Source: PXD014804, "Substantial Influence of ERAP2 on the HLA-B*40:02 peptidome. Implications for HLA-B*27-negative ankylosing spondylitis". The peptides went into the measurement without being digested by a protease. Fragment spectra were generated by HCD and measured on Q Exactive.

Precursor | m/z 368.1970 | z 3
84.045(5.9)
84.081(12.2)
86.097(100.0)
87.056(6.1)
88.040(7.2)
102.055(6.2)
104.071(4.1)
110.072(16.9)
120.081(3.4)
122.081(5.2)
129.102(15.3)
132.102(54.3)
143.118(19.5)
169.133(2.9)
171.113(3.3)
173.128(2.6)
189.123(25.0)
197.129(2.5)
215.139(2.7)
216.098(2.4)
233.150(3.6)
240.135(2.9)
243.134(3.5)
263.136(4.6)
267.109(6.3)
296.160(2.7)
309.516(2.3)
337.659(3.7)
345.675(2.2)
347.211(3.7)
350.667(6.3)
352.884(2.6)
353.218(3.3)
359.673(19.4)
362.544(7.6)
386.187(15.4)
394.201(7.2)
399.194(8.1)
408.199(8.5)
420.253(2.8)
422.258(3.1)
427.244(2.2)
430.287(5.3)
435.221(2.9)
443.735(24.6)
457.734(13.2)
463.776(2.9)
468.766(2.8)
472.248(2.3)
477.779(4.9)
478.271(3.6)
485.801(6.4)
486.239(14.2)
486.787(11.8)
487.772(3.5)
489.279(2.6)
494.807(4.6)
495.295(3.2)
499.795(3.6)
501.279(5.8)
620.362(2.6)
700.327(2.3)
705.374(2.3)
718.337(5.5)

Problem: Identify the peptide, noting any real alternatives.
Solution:
  HEHRGTPVGL: 99%

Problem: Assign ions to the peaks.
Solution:
84.05 → imm(E-H2O)
86.10 → imm(L/I)
102.06 → imm(E)
110.07 → imm(H)
132.10 → y1
169.13 → internal PV-CO
171.11 → y2-H2O
189.12 → y2
197.13 → internal PV
267.11 → b2
350.67 → b6-H2O 2+
359.67 → b6 2+
399.19 → b7-H2O 2+
408.20 → b7 2+
457.73 → b8 2+
486.24 → b9 2+
700.33 → b6-H2O
718.34 → b6